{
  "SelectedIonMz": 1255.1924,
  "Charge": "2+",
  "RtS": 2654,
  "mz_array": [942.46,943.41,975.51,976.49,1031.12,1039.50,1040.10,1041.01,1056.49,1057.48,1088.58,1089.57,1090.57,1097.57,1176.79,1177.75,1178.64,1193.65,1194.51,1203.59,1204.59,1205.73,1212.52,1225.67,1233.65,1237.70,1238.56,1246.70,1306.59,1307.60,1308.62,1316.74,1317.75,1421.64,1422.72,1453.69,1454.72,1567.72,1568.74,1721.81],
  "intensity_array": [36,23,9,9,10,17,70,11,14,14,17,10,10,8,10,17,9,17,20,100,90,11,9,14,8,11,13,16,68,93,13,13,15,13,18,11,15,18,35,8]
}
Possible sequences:
1. (tmt)-SDK(tmt)WIDIHNPATNEVVGR (0.99)
Modified residues: a TMT 6/10/11-plex tag on the N-terminus and a TMT 6/10/11-plex tag on K3 | Elemental formula: C105[13C]8H179N29[15N]2O33 | Share of listed intensity explained: 49% | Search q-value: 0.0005 | Protein match: Methylmalonate-semialdehyde/malonate-semialdehyde dehydrogenase [acylating], mitochondrial (Aldh6a1, Q9EQ20) | Location: 53-70 | Organism: Mus musculus
Labelled peaks: y9 942.46; y10 1056.49; y11 1193.65; y12 1306.59; y13 1421.64; b4 975.51; b5 1088.58; b6 1203.59; b7 1316.74; b8 1453.69; b9 1567.72; y10-17 or y16^2 1039.50; y9+i 943.41; b5+i 1089.57; b6+i 1204.59

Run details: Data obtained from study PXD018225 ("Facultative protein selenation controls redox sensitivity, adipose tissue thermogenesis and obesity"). Derived from Mus musculus. Enzymatic digestion was performed using trypsin. For these measurements the instrument was LTQ Orbitrap Velos and fragmentation was done by CID. The fragment scans are low resolution (about ±0.5 m/z).